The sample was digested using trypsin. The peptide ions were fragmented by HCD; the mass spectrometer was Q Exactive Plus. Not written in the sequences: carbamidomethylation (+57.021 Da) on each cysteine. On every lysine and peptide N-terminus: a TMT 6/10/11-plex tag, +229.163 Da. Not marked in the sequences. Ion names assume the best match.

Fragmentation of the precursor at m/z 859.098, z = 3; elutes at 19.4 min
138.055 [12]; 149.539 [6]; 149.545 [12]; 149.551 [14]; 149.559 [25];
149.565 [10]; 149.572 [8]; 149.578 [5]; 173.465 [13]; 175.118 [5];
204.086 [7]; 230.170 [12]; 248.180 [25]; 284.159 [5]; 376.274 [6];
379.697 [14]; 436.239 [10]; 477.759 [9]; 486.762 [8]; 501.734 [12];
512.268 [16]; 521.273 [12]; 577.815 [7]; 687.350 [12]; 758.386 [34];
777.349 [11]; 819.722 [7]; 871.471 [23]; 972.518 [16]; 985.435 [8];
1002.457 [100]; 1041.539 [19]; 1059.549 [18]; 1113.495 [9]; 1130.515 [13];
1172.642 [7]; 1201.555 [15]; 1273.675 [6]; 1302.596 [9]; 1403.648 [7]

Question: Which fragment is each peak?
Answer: 175.118 [y1], 230.170 [tag ion], 501.734 [y9^2], 687.350 [b5], 758.386 [b6], 777.349 [y7], 871.471 [b7], 972.518 [b8], 985.435 [y9-17], 1002.457 [y9], 1041.539 [b9-18], 1059.549 [b9], 1113.495 [y10-17], 1130.515 [y10], 1172.642 [b10], 1201.555 [y11], 1273.675 [b11], 1302.596 [y12], 1403.648 [y13]

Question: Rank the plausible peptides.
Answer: PSGSEALTSLTTAQPQSNNASER
Confidence: high, 99%

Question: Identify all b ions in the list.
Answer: b5, b6, b7, b8, b9, b10 and b11.

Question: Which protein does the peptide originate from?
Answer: Calcium-transporting ATPase (CTHT_0049840, G0SBD2, Chaetomium thermophilum), residues 2 to 24.

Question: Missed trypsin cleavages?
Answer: No site was missed.